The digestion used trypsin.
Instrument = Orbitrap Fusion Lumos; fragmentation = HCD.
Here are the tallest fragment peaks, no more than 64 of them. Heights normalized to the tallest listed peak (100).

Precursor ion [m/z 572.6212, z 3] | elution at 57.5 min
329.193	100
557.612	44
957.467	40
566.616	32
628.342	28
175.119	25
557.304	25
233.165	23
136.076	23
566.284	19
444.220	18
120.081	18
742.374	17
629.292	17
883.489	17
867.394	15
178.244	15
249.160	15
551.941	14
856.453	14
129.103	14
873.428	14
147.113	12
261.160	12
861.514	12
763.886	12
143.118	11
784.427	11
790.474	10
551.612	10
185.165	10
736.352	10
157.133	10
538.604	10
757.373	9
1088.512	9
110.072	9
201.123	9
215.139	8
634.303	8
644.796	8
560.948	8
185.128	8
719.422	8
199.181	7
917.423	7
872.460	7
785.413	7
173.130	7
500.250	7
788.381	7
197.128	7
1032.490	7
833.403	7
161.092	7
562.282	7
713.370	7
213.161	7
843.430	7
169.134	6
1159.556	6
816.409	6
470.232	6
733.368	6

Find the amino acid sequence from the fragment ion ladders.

The precursor is at m/z 572.6212, its charge is 3+, and its neutral mass is 1714.842 Da.

Take water plus a proton (19.018) as the start and read the y series from the C-terminus:
y1 175.119: +156.101 = R
y3 329.193: +154.074 = a gap that could be G + P
y4 444.220: +115.027 = D
y5 557.304: +113.084 = L/I
y6 628.342: +71.038 = A
y8 816.409: +188.067 = a gap that could be G + M, or S + T
y9 873.428: +57.019 = G
From the final y ion to the whole peptide (MH+): 842.42 = a gap, left open

The b series goes from the N-terminus, and its starting value is a proton (1.007):
b ion 500.250: +499.243 = a gap, left open
b ion 629.292: +129.042 = E
b ion 742.374: +113.082 = L/I
b ion 843.430: +101.056 = T
b ion 957.467: +114.037 = tentatively N, or G + G
b ion 1088.512: +131.045 = M
b ion 1159.556: +71.044 = A

Given the precursor mass, the b ion at 957.467 and the y ion at 816.409 break bonds that are 57.02 apart: G

Together the steps give <gap 499.243>ELTGGMALD<gap 154.074>R, with each open stretch written as its mass. L = Leu or Ile.

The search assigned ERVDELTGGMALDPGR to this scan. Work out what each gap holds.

The gap of 499.243 is ERVD, calculated 499.239.
The gap of 154.074 is PG, calculated 154.074.
Total: 1714.831 Da calculated, 1714.842 Da from the precursor.

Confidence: fairly confident
Matched peaks:
329.193,y3
957.467,b9
566.616,precursor-H2O+++
628.342,y6
175.119,y1
557.304,y5
444.220,y4
742.374,b6
629.292,b5
873.428,y9
1088.512,b10
500.250,b4
843.430,b7
1159.556,b11
816.409,y8
470.232,b9-H2O++